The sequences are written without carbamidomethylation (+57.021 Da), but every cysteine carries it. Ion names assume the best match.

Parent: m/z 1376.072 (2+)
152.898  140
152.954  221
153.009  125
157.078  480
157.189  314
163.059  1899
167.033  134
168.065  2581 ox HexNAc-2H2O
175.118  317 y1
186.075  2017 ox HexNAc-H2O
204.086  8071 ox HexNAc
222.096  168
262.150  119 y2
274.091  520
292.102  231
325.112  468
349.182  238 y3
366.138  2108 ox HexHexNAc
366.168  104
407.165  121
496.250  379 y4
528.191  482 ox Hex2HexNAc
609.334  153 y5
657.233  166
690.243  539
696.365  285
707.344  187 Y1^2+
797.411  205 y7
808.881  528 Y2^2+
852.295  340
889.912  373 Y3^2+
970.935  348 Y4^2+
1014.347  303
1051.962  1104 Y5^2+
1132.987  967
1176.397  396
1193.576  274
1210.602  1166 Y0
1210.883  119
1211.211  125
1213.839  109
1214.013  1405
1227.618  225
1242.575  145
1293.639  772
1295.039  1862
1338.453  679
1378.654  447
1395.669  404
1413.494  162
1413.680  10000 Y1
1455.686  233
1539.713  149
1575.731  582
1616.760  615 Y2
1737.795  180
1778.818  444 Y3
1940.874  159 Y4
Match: GELNSTLFSSR carrying about 1541 Da of N-glycan of unsettled composition
Probability: 0.90
Neutral mass: 2750.129 Da

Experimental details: Enzyme: trypsin. The fragments were produced by HCD.